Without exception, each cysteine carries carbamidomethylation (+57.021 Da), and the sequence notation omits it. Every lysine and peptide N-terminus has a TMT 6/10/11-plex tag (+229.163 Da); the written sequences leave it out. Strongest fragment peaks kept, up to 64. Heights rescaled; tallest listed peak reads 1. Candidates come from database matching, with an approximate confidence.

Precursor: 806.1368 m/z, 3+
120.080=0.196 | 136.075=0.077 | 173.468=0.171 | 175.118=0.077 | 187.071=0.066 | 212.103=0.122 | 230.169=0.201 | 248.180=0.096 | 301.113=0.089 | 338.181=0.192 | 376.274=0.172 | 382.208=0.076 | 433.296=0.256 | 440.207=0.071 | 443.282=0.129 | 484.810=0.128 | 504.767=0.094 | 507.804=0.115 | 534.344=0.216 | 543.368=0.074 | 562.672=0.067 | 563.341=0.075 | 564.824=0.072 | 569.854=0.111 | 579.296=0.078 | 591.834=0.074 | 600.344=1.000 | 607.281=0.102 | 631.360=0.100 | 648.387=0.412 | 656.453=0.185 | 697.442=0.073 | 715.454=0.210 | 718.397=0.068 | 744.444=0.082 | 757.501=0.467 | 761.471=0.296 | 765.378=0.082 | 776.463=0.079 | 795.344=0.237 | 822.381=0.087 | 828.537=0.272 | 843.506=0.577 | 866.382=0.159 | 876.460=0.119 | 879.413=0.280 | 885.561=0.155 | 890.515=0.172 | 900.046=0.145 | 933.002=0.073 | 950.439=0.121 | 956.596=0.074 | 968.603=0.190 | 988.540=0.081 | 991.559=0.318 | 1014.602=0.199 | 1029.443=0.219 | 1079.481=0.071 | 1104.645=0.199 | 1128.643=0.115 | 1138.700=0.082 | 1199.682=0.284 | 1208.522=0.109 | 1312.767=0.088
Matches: {"ILASTLGENAILTELNTGK": "almost certain, 98%"}
Formula: C101[13C]8H188N24[15N]2O34 | Monoisotopic mass: 2415.3990 Da | Precursor mass error: -4.3 ppm | Backbone bonds with an ion: 14 of 18 | From protein: U3 small nucleolar RNA-associated protein 13 C-terminal domain-containing protein (CTHT_0065530, G0SG95) | Species: Chaetomium thermophilum | Precursor neutral mass: 2415.389 Da | Order not fixed by the main ion series: I1-T5
Peak identities: y1 376.27, y2 433.30, y3 534.34, y4 648.39, y5 761.47, y6 890.52, y7 991.56, y8 1104.65, b5 715.45, b6 828.54, b7 885.56, b8 1014.60, b9 1128.64, b10 1199.68, b11 1312.77, y4-17 631.36, y5-17 744.44, b5-18 697.44, internal GEN 301.11, whole tag 230.17

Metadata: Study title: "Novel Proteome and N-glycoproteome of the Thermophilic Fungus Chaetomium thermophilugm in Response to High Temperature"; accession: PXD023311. Biological source: Thermochaetoides thermophila. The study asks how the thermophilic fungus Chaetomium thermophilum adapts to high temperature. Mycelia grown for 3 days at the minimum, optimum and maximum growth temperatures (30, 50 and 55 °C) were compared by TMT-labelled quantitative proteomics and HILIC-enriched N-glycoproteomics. Sample details: strain: CGMCC 3.17990; material: mycelium; medium: CCM medium; time: 3 days growth; temperature: 30, 50 and 55 °C mixed in one TMT set; fraction: 13. Digest: trypsin. The instrument was Q Exactive Plus, and the fragmentation method was HCD.